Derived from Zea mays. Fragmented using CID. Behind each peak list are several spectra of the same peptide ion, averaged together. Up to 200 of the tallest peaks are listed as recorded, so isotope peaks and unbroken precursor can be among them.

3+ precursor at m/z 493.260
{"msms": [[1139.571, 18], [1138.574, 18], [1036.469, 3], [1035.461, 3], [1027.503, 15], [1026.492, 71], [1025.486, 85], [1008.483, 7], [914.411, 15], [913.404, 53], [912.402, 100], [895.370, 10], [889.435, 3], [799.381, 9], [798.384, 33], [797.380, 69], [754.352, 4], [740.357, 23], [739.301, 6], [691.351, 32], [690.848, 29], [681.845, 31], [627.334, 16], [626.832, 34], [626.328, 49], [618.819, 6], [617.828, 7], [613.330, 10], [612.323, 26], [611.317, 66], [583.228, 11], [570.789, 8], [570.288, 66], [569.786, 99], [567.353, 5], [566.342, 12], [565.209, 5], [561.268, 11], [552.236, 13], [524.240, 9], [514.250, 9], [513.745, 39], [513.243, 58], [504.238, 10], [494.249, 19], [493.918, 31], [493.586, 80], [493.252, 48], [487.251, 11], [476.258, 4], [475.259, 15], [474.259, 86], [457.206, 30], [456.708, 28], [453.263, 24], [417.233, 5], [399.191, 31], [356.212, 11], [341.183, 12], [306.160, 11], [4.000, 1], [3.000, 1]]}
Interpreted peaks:
* 417.233 = y3 +IER
* 474.259 = y4 +G
* 611.317 = y5 +H
* 306.160 = y5²⁺
* 740.357 = y6 +E
* 797.380 = y7 +G
* 399.191 = y7²⁺
* 912.402 = y8 +D
* 456.708 = y8²⁺
* 1025.486 = y9 +L
* 513.243 = y9²⁺
* 1138.574 = y10 +L
* 569.786 = y10²⁺
* 626.328 = y11²⁺ +I
* 690.848 = y12²⁺ +E
* 453.263 = b4
* 566.342 = b5 +L
* 895.370 = y8-NH3
* 504.238 = y9-H2O²⁺
* 561.268 = y10-NH3²⁺
* 681.845 = y12-H2O²⁺
* 487.251 = precursor-H2O³⁺
* 493.252 = precursor³⁺
* 356.212 = int EIL
* 457.206 = y8²⁺+i
* 475.259 = y4+i
* 476.258 = y4+2i
* 493.586 = precursor³⁺+i
* 493.918 = precursor³⁺+2i
* 494.249 = precursor³⁺+3i
* 513.745 = y9²⁺+i
* 514.250 = y9²⁺+2i
* 567.353 = b5+i
* 570.288 = y10²⁺+i
* 570.789 = y10²⁺+2i
* 612.323 = y5+i
* 613.330 = y5+2i
* 626.832 = y11²⁺+i
* 627.334 = y11²⁺+2i
* 691.351 = y12²⁺+i
* 798.384 = y7+i
* 799.381 = y7+2i
* 913.404 = y8+i
* 914.411 = y8+2i
* 1026.492 = y9+i
* 1027.503 = y9+2i
* 1139.571 = y10+i
Candidates, best first:
  PEILLDGEHGIER (0.99)
Mods: none
Formula: C64H104N18O22
Calculated monoisotopic mass: 1476.7573 Da
Intensity explained: 95%
Backbone bonds with an ion: 10 of 12